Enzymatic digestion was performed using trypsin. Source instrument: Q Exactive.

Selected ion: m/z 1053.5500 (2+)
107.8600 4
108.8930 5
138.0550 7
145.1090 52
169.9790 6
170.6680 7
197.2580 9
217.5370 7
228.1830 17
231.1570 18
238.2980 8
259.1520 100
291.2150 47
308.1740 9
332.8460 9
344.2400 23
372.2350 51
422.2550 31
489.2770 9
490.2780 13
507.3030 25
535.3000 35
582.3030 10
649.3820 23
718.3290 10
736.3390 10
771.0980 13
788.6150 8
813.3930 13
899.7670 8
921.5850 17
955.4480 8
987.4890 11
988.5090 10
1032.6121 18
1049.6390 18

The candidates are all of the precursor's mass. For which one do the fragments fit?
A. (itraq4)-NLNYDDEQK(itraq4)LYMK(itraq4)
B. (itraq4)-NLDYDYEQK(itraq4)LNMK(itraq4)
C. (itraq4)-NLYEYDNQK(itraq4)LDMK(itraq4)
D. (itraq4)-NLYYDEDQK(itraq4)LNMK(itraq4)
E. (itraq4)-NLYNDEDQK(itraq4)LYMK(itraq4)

D ((itraq4)-NLYYDEDQK(itraq4)LNMK(itraq4)). Matched b and y ions: 4 for A, 7 for B, 5 for C, 9 for D and 5 for E.

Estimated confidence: 99%
Peaks accounted for: 145.1090 intact tag, 231.1570 a1+, 259.1520 b1+, 291.2150 y1+, 344.2400 a2+, 372.2350 b2+, 422.2550 y2+, 507.3030 a3+, 535.3000 b3+, 649.3820 y4+, 813.3930 b5+, 921.5850 y5+, 1032.6121 y6-NH3+, 1049.6390 y6+